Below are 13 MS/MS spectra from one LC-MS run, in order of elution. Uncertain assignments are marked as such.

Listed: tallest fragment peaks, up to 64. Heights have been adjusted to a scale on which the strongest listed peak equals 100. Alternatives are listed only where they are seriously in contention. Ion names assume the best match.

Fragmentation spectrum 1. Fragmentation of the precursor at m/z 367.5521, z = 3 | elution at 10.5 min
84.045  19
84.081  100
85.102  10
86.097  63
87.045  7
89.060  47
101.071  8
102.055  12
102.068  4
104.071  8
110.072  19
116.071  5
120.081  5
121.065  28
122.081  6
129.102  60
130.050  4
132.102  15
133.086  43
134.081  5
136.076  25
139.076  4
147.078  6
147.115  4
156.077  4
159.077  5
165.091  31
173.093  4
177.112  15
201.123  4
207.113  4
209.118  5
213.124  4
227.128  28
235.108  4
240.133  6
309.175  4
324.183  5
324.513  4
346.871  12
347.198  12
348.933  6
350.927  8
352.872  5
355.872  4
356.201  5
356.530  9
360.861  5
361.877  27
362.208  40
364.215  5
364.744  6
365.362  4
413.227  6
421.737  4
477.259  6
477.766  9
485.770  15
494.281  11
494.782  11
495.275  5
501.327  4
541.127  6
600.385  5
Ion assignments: 132.10 is y1 +L, 600.39 is y5, 364.74 is y6++ +K, 201.12 is y2-H2O, 477.77 is y8-H2O++, 240.13 is b2-H2O, 121.07 is b2-NH3++, 361.88 is precursor-NH3+++, 84.05 is immonium E-H2O, 84.08 is immonium K-NH3, 86.10 is immonium L/I, 102.06 is immonium E
Assignment: KEDKPRKSL (prob. 90%)
Mods: none | Bonds covered: 3 of 8 | Protein's organism: Homo sapiens

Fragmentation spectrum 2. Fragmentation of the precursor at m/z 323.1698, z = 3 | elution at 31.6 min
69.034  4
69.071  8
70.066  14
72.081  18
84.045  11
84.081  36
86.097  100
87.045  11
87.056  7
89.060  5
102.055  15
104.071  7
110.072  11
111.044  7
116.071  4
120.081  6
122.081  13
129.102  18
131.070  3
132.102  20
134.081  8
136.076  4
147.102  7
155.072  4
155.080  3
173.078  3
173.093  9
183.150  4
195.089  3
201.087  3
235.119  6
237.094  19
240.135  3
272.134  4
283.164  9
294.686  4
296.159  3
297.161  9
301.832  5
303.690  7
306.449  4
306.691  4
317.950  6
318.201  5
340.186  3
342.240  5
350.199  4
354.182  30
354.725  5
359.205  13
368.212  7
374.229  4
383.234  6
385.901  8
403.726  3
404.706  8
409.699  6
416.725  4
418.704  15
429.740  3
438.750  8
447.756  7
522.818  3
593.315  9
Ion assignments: 132.10 is y1 +L, 593.32 is b5, 297.16 is b5++, 354.18 is b6++ +N, 418.70 is b7++ +E, 409.70 is b7-H2O++, 84.05 is immonium E-H2O, 86.10 is immonium L/I, 87.06 is immonium N, 102.06 is immonium E, 110.07 is immonium H
Assignment: ADRIHNEL (prob. 85%)
Mods: none | Bonds covered: 3 of 7 | Protein's organism: Homo sapiens

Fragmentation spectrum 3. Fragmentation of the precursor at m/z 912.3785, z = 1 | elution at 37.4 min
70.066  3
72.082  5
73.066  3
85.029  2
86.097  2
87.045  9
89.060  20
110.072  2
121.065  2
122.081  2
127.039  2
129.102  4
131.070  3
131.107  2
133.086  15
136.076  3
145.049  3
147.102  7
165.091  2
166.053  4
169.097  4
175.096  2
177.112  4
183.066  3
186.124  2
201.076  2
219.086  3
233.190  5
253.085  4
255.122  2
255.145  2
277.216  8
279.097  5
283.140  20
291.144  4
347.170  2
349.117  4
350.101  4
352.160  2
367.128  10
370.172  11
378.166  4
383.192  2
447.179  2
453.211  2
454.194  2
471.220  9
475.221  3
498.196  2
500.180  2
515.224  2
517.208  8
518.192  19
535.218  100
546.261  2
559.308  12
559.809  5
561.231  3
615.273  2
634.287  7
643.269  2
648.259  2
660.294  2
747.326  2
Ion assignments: 166.05 is y1 +M(ox), 253.09 is y2 +S, 367.13 is y3 +N, 535.22 is y5 +PA, 634.29 is y6 +V, 279.10 is b2 +YD, 378.17 is b3 +V, 475.22 is b4 +P, 546.26 is b5 +A, 660.29 is b6 +N, 747.33 is b7 +S, 349.12 is y3-H2O, 471.22 is y5-CH4SO, 517.21 is y5-H2O, 518.19 is y5-NH3, 643.27 is b6-NH3, 169.10 is internal PA, 283.14 is internal PAN, 370.17 is internal PANS, 383.19 is internal DVPA, 70.07 is immonium P, 72.08 is immonium V, 136.08 is immonium Y
Assignment: YDVPANSM(ox) (prob. 99%)
Mods: oxidation on M8 | Bonds covered: 6 of 7 | Protein's organism: Homo sapiens

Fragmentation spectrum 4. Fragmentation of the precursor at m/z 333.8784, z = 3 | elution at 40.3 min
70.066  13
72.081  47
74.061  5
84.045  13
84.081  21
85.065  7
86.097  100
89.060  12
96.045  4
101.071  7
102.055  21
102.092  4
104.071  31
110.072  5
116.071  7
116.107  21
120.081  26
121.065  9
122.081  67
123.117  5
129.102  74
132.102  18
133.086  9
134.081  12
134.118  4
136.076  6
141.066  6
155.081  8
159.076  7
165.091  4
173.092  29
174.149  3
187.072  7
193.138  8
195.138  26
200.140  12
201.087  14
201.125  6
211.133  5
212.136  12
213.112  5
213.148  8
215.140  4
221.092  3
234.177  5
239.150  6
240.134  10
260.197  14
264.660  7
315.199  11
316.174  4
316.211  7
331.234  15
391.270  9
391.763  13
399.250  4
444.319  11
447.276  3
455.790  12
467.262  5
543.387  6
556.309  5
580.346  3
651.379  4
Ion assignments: 132.10 is y1 +L, 260.20 is y2 +K, 331.23 is y3 +A, 444.32 is y4 +I, 543.39 is y5 +V, 201.09 is b2 +AE, 556.31 is b5 +QKV, 391.76 is y7-NH3++, 455.79 is y8-H2O++, 651.38 is b6-H2O, 173.09 is a2, 72.08 is immonium V, 84.05 is immonium E-H2O, 84.08 is immonium K-NH3, 86.10 is immonium L/I, 101.07 is immonium Q, 102.06 is immonium E
Assignment: AEQKVIAKL (prob. 99%)
Mods: none | Bonds covered: 6 of 8 | Protein's organism: Homo sapiens

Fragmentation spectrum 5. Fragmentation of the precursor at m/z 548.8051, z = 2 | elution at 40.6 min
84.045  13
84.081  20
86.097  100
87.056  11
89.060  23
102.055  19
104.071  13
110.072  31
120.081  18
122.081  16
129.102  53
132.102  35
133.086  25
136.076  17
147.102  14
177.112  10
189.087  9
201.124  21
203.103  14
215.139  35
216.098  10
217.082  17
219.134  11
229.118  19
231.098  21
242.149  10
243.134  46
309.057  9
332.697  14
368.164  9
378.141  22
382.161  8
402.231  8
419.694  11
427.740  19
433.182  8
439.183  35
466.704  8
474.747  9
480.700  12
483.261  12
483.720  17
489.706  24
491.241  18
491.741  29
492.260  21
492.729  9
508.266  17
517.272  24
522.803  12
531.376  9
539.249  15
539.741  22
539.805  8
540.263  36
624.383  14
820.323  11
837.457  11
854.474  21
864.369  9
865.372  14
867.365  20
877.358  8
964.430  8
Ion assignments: 132.10 is y1 +L, 624.38 is y5, 854.47 is y7 +TE, 427.74 is y7++, 492.26 is y8++ +E, 243.13 is b2 +LE, 483.26 is b8++, 242.15 is y2-H2O, 474.75 is b8-NH3++, 215.14 is a2, 84.05 is immonium E-H2O, 84.08 is immonium K-NH3, 86.10 is immonium L/I, 102.06 is immonium E, 110.07 is immonium H
Assignment: LETEHKVQL (prob. 99%)
Mods: none | Bonds covered: 4 of 8 | Protein's organism: Homo sapiens

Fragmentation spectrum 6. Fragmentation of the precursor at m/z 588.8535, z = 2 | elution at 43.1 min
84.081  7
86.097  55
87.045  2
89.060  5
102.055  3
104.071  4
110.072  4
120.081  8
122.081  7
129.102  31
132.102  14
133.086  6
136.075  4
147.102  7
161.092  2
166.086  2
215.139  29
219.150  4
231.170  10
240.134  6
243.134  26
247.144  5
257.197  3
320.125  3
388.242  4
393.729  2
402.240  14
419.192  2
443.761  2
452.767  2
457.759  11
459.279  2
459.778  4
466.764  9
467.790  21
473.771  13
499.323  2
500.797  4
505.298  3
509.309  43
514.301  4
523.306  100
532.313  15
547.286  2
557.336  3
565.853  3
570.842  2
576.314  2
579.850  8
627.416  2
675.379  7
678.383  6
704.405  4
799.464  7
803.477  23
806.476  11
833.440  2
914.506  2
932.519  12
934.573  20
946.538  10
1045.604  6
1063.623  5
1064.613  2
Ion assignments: 132.10 is y1 +L, 231.17 is y2 +V, 678.38 is y6, 806.48 is y7 +K, 934.57 is y8 +K, 467.79 is y8++, 1063.62 is y9 +E, 532.31 is y9++, 243.13 is b2 +IE, 499.32 is b4 +KK, 627.42 is b5 +K, 799.46 is b7 +GD, 946.54 is b8 +F, 473.77 is b8++, 1045.60 is b9 +V, 523.31 is b9++, 459.28 is y8-NH3++, 514.30 is b9-H2O++, 215.14 is a2, 579.85 is precursor-H2O++, 219.15 is internal FV-CO, 247.14 is internal FV, 257.20 is internal KK, 320.13 is internal GDF, 419.19 is internal GDFV, 84.08 is immonium K-NH3, 86.10 is immonium L/I, 102.06 is immonium E, 120.08 is immonium F
Assignment: IEKKKGDFVL (prob. 99%)
Mods: none | Bonds covered: 8 of 9 | Protein's organism: Homo sapiens

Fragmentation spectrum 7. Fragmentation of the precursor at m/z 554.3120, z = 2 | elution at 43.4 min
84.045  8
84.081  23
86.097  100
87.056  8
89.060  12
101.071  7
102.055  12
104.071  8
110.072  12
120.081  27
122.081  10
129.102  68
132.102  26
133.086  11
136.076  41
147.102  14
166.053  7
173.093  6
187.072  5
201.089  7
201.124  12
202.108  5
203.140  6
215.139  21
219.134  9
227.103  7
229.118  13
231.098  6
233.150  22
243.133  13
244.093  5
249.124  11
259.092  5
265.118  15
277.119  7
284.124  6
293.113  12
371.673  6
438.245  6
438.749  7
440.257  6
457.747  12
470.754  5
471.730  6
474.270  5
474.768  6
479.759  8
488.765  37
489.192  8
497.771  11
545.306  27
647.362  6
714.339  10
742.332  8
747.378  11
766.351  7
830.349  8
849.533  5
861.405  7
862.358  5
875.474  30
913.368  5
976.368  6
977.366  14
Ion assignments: 132.10 is y1 +L, 233.15 is y2 +T, 440.26 is y7++, 229.12 is b2 +VE, 747.38 is b6, 875.47 is b7 +K, 438.25 is b7++, 488.77 is b8++ +T, 215.14 is y2-H2O, 479.76 is b8-H2O++, 201.12 is a2, 545.31 is precursor-H2O++, 244.09 is internal EN, 249.12 is internal FT, 84.05 is immonium E-H2O, 84.08 is immonium K-NH3, 86.10 is immonium L/I, 87.06 is immonium N, 102.06 is immonium E, 120.08 is immonium F, 438.75 is b7++ isotope
Assignment: VENRFTKTL (prob. 95%)
Mods: none | Bonds covered: 4 of 8 | Protein's organism: Homo sapiens

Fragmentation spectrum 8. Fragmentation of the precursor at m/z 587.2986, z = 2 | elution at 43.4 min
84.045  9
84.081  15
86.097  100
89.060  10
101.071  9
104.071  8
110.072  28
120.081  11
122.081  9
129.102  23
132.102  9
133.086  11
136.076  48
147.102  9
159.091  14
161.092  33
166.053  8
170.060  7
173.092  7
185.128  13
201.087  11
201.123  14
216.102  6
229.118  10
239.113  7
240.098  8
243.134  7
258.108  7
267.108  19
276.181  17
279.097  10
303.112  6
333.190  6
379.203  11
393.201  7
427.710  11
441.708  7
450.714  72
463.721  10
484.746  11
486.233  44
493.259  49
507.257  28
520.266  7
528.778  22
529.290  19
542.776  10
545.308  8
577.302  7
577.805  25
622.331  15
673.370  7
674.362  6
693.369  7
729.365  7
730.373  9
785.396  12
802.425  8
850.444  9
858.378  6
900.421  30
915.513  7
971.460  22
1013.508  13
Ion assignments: 161.09 is y2 +AA, 267.11 is b2 +HE, 622.33 is b5 +KQV, 785.40 is b6 +Y, 393.20 is b6++, 900.42 is b7 +D, 450.71 is b7++, 1013.51 is b8 +I, 507.26 is b8++, 542.78 is b9++ +A, 441.71 is b7-H2O++, 239.11 is a2, 185.13 is internal IA, 201.12 is internal DI-CO, 229.12 is internal DI, 279.10 is internal YD, 84.05 is immonium E-H2O, 84.08 is immonium K-NH3, 86.10 is immonium L/I, 101.07 is immonium Q, 110.07 is immonium H, 136.08 is immonium Y
Assignment: HEKQVYDIAA (prob. 99%)
Mods: none | Bonds covered: 6 of 9 | Protein's organism: Homo sapiens

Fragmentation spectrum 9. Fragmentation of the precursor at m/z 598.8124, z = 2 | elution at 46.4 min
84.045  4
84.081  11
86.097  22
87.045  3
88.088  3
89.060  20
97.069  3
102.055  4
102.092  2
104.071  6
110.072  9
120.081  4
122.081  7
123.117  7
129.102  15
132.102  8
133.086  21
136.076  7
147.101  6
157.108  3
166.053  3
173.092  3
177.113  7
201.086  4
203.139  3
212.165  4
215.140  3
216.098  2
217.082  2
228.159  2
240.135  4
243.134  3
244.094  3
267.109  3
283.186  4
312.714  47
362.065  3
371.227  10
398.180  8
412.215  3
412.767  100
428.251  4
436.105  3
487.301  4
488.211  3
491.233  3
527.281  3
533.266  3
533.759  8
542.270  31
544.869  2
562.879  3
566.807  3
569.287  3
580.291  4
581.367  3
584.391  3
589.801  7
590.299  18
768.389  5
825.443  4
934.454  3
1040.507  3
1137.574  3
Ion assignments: 132.10 is y1 +L, 1040.51 is y8, 412.22 is b6++, 533.27 is b8++ +QN, 934.45 is b7-NH3, 589.80 is precursor-H2O++, 590.30 is precursor-NH3++, 84.05 is immonium E-H2O, 86.10 is immonium L/I, 102.06 is immonium E, 120.08 is immonium F, 136.08 is immonium Y
Assignment: REAFYRQNL (prob. 80%)

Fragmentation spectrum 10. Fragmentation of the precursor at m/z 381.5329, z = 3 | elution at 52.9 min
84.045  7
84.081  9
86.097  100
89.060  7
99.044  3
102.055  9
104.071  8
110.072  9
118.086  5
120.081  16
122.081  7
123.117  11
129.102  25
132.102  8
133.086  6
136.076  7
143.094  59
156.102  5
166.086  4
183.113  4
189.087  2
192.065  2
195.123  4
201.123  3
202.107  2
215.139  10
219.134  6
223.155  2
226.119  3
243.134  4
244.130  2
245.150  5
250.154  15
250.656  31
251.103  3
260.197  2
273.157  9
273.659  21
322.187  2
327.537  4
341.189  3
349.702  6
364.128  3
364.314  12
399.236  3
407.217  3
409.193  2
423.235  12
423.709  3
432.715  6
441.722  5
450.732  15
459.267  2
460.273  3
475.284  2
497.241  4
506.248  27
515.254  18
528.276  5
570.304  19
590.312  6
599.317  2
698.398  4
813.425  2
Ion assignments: 166.09 is y1 +F, 322.19 is y2 +R, 423.24 is y3 +T, 570.30 is y4 +F, 698.40 is y5 +K, 349.70 is y5++, 813.43 is y6 +D, 407.22 is y6++, 450.73 is y7++ +S, 515.25 is y8++ +E, 243.13 is b2 +IE, 341.19 is y5-NH3++, 441.72 is y7-H2O++, 506.25 is y8-H2O++, 215.14 is a2, 244.13 is internal DK, 84.05 is immonium E-H2O, 84.08 is immonium K-NH3, 86.10 is immonium L/I, 102.06 is immonium E, 120.08 is immonium F
Assignment: IESDKFTRF (prob. 99%)
Mods: none | Bonds covered: 8 of 8 | Protein's organism: Homo sapiens

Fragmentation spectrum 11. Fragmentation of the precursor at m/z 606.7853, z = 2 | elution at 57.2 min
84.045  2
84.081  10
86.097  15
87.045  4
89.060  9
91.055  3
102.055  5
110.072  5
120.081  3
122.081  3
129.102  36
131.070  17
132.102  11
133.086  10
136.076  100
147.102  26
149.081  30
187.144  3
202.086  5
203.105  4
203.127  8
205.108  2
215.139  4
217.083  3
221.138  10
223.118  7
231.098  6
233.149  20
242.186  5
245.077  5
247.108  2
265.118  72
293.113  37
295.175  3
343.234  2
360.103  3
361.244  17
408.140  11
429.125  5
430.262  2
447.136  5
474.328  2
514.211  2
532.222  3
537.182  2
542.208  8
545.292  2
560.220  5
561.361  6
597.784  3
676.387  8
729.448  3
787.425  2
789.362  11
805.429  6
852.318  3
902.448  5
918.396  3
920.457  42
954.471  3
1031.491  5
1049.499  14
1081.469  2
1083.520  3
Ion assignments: 132.10 is y1 +L, 233.15 is y2 +T, 361.24 is y3 +K, 474.33 is y4 +L, 561.36 is y5 +S, 676.39 is y6 +D, 805.43 is y7 +E, 920.46 is y8 +D, 1049.50 is y9 +E, 293.11 is b2 +YE, 408.14 is b3 +D, 537.18 is b4 +E, 852.32 is b7 +DSL, 1081.47 is b9 +KT, 215.14 is y2-H2O, 343.23 is y3-H2O, 787.43 is y7-H2O, 902.45 is y8-H2O, 1031.49 is y9-H2O, 265.12 is a2, 597.78 is precursor-H2O++, 217.08 is internal ED-CO, 242.19 is internal LK, 245.08 is internal ED, 360.10 is internal DED, 430.26 is internal SLKT, 447.14 is internal DEDS, 84.05 is immonium E-H2O, 84.08 is immonium K-NH3, 86.10 is immonium L/I, 102.06 is immonium E, 136.08 is immonium Y
Assignment: YEDEDSLKTL (prob. 99%)
Mods: none | Bonds covered: 9 of 9 | Protein's organism: Homo sapiens

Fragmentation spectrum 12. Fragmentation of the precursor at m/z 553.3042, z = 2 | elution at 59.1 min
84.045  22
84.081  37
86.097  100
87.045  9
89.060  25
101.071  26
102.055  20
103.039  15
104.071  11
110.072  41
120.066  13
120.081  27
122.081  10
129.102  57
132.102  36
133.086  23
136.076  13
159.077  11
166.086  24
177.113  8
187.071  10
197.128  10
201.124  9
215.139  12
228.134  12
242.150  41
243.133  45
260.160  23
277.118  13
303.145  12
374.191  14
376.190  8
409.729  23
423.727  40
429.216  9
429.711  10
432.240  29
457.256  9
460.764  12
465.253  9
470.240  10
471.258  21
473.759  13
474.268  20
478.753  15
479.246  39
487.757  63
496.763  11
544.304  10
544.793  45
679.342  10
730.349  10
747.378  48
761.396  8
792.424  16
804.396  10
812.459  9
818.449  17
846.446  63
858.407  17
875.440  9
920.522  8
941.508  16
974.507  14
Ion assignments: 132.10 is y1 +L, 260.16 is y2 +Q, 747.38 is b6, 374.19 is b6++, 846.45 is b7 +V, 423.73 is b7++, 974.51 is b8 +Q, 487.76 is b8++, 242.15 is y2-H2O, 243.13 is y2-NH3, 730.35 is b6-NH3, 478.75 is b8-H2O++, 479.25 is b8-NH3++, 818.45 is a7, 544.79 is precursor-NH3++, 228.13 is internal VQ, 277.12 is internal FE, 84.05 is immonium E-H2O, 84.08 is immonium K-NH3, 86.10 is immonium L/I, 101.07 is immonium Q, 102.06 is immonium E, 120.08 is immonium F
Assignment: KERGFEVQL (prob. 90%)
Mods: none | Bonds covered: 3 of 8 | Protein's organism: Homo sapiens

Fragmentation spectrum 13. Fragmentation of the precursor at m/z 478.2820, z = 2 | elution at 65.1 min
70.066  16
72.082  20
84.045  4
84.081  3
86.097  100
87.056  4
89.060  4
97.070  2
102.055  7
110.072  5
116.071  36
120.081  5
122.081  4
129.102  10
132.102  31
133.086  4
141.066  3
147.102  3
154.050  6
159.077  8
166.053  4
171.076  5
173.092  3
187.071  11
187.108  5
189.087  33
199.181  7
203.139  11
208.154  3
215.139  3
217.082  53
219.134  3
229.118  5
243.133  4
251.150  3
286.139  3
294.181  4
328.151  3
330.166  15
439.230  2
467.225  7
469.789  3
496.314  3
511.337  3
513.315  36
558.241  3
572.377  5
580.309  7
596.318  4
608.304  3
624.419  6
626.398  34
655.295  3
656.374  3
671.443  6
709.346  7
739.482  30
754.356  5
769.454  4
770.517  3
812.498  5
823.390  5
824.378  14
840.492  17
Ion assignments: 116.07 is y1 +P, 187.11 is y2 +A, 513.32 is y5 +GRL, 626.40 is y6 +I, 739.48 is y7 +L, 217.08 is b2 +SE, 330.17 is b3 +L, 656.37 is b6 +IGR, 769.45 is b7 +L, 840.49 is b8 +A, 189.09 is a2, 812.50 is a8, 215.14 is internal EL-CO, 243.13 is internal EL, 70.07 is immonium P, 84.05 is immonium E-H2O, 86.10 is immonium L/I, 102.06 is immonium E
Assignment: SELIGRLAP (prob. 99%)
Mods: none | Bonds covered: 6 of 8 | Protein's organism: Homo sapiens
Likely co-fragmented peptide: TETEPPVAL, charge 2, m/z 478.75; its peaks: 132.10 is y1, 203.14 is y2, 496.31 is y5, 558.24 is b5, 655.30 is b6, 754.36 is b7

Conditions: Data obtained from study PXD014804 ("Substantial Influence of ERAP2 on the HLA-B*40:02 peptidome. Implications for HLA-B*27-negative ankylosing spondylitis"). Sample from Homo sapiens. Conditions of this sample: strain: HMy2.C1R transfected with HLA-B*40:02; material: B lymphoblastoid cells; extract: HLA class I-bound peptides (W6/32 immunoaffinity, acid elution). Measurement was carried out with no protease digestion. The measurements used Q Exactive as the mass spectrometer and HCD for fragmentation.